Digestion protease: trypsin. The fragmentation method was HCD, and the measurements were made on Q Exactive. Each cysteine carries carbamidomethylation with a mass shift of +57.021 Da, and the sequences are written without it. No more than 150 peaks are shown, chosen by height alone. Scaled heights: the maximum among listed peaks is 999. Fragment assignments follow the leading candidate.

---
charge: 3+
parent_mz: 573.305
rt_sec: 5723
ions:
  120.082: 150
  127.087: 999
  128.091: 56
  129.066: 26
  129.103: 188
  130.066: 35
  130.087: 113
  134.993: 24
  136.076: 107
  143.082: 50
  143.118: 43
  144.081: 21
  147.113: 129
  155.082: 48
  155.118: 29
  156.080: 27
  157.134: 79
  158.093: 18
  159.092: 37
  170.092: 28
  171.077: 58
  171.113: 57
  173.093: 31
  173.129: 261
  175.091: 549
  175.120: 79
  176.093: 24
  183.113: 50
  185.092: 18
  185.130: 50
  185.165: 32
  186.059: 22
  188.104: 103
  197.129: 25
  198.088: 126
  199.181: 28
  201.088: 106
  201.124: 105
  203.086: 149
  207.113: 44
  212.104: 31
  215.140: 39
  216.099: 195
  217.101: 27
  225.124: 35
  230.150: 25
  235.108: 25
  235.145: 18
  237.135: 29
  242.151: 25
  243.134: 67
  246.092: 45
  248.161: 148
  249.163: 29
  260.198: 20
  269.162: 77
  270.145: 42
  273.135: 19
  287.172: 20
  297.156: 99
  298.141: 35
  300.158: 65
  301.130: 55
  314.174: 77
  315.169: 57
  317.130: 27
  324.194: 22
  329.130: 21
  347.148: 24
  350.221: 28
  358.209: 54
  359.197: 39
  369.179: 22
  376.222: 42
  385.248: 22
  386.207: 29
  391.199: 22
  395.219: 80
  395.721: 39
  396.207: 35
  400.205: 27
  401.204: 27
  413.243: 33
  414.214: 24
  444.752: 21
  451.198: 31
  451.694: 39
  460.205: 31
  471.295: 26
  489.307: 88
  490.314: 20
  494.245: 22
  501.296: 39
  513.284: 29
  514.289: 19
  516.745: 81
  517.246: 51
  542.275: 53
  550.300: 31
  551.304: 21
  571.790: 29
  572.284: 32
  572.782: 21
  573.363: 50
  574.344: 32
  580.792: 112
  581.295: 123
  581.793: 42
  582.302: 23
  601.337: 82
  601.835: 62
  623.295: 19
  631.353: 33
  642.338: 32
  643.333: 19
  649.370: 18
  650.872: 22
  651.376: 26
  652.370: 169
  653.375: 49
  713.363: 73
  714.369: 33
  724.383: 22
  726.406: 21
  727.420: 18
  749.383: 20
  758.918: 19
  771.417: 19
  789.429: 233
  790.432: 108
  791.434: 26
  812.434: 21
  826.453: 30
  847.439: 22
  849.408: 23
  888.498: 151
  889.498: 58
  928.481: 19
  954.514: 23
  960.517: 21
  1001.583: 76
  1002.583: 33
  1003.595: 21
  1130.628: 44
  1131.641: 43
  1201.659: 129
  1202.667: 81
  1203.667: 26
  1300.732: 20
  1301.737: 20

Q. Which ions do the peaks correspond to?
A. y1-H2O (129.103); y1-NH3 (130.087); imm. Y (136.076); y1 (147.113); a2 (175.091); a2+i (176.093); b2 (203.086); y2-H2O (230.150); y2 (248.161); y2+i (249.163); int. NTV-H2O (297.156); int. VAE (300.158); int. AEL (314.174); int. NTV (315.169); b3 (317.130); int. LVH (350.221); y3-H2O (358.209); y3-NH3 (359.197); y3 (376.222); int. NTVA (386.207); y6^2 (395.219); y6^2+i (395.721); int. TVAE (401.204); int. VAEL (413.243); int. HYL (414.214); y7^2 (444.752); y4-H2O (471.295); y4 (489.307); y4+i (490.314); y8^2 (501.296); int. LVHY (513.284); int. LVHY+i (514.289); int. HYLQ (542.275); y10^2 (601.337); y10^2+i (601.835); y11^2 (650.872); y11^2+i (651.376); y5 (652.370); y5+i (653.375); y6-H2O (771.417); y6 (789.429); y6+i (790.432); y6+2i (791.434); y7 (888.498); y7+i (889.498); y8 (1001.583); y8+i (1002.583); y8+2i (1003.595); y9 (1130.628); y9+i (1131.641); y10 (1201.659); y10+i (1202.667); y10+2i (1203.667); y11 (1300.732); y11+i (1301.737)

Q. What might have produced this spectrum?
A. AMNTVAELVHYLQTK 99%

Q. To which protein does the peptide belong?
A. PDZ domain-containing protein (KsCSTR_36640, Q1Q6F8, Kuenenia stuttgartiensis), residues 671 to 685; it is shared, with other genes numbering 1.

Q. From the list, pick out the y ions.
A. y1, y2, y3, y4, y5, y6, y7, y8, y9, y10 and y11.

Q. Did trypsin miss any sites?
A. None present.